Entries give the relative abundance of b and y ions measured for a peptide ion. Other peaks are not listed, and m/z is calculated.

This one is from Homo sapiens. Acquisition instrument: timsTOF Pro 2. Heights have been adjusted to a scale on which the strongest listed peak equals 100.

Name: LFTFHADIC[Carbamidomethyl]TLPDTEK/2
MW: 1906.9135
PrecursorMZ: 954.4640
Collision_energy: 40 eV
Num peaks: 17
377.203 89 y3
492.230 44 y4
589.283 100 y5
646.335 44 b5
717.372 39 b6
803.415 72 y7
832.399 64 b7
945.483 34 b8
963.445 46 y8
1076.529 41 y9
1105.514 24 b9
1191.556 19 y10
1206.561 47 b10
1262.593 27 y11
1319.645 54 b11
1399.652 19 y12
1546.721 53 y13

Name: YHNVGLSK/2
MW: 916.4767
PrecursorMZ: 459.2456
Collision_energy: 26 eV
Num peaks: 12
234.145 44 y2
301.130 51 b2
347.229 38 y3
404.250 24 y4
415.172 89 b3
503.319 30 y5
514.241 34 b4
571.262 42 b5
617.362 100 y6
684.346 34 b6
754.421 71 y7
771.378 33 b7

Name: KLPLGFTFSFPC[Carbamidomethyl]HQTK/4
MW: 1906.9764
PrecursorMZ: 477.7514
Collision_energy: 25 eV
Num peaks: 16
337.158 99 y5^2+
339.239 33 b3
376.219 41 y3
385.684 100 y6^2+
502.735 53 y8^2+
509.345 54 b5
513.278 60 y4
576.269 51 y9^2+
618.345 66 b11^2+
656.413 28 b6
673.309 41 y5
700.327 70 y11^2+
770.361 77 y6
917.430 31 y7
1004.462 40 y8
1151.530 12 y9

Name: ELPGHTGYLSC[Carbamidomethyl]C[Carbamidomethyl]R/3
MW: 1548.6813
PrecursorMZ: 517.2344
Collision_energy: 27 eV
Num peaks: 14
248.094 48 y3^2+
335.150 45 y2
348.152 77 y5^2+
495.180 42 y3
508.718 45 y8^2+
577.247 39 y9^2+
582.212 60 y4
605.758 57 y10^2+
654.285 100 y11^2+
695.296 39 y5
855.400 20 b8
858.360 27 y6
915.381 26 y7
1016.429 31 y8

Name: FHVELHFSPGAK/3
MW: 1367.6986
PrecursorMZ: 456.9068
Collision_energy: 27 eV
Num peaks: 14
285.135 51 b2
372.195 100 y7^2+
372.224 98 y4
384.203 97 b3
428.737 96 y8^2+
459.256 56 y5
513.246 43 b4
542.793 67 y10^2+
606.325 99 y6
626.330 60 b5
743.383 57 y7
763.389 44 b6
985.510 61 y9
997.489 14 b8

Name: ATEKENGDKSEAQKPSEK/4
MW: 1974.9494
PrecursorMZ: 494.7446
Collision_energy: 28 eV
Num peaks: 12
363.187 68 y3
460.240 63 y4
502.256 85 y9^2+
559.272 100 b5
588.335 75 y5
623.817 96 y11^2+
716.394 41 y6
758.866 78 b14^2+
773.871 75 y14^2+
787.431 34 y7
837.918 69 y15^2+
916.473 32 y8

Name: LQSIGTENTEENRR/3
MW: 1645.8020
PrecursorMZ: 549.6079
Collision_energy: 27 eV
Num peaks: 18
242.150 9 b2
329.182 9 b3
442.266 4 b4
445.263 7 y3
459.723 6 y7^2+
524.244 6 y8^2+
574.306 4 y4
574.768 5 y9^2+
600.335 3 b6
603.279 22 y10^2+
659.821 10 y11^2+
703.337 100 y12^2+
703.348 86 y5
729.378 3 b7
736.852 3 b13^2+
767.366 12 y13^2+
918.439 1 y7
1047.481 2 y8